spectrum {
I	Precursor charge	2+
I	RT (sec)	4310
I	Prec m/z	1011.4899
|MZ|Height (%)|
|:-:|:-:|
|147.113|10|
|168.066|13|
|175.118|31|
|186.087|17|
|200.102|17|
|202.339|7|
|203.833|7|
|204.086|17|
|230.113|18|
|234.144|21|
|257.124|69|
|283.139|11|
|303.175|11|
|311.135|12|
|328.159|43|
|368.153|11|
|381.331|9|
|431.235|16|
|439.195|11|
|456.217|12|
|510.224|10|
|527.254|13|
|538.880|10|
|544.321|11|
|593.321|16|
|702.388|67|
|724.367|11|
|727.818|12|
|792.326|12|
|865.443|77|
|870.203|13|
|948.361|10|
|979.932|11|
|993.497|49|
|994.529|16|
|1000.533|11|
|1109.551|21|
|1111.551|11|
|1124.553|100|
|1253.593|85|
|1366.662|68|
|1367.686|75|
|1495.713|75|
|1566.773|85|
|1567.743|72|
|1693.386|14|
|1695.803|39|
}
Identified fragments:
ion	m/z
y9	1124.553
y10	1253.593
y13	1566.773
y7	865.443
y12	1495.713
b3	257.124
y11	1366.662
y6	702.388
y8	993.497
b4	328.159
y1	175.118
int. QA	200.102
int. GQ	186.087
y3	431.235
b6	527.254
b4-NH3	311.135
b5	456.217
y4	544.321
b5-NH3	439.195
y2	303.175
b6-NH3	510.224
Best hit: AGQAQAELEMQYGTLQQR (0.99)
Modifications: none
Molecular formula: C84H136N26O30S
Cleavages seen: 14 of 17
Protein match: Golgin B1 (Golgb1, G3V6A8)
Species: Rattus norvegicus
Neutral mass: 2020.965 Da
Order not shown by the fragments: A1-Q3, G13-T14

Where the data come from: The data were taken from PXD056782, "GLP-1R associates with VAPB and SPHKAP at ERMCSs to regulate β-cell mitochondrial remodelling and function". This one is from Rattus norvegicus. The sample: material: beta cell line (insulinoma cells); extract: anti-FLAG co-immunoprecipitate, on-bead tryptic digest. The digesting enzyme was trypsin. Tandem mass spectra were obtained on Q Exactive by means of HCD fragmentation.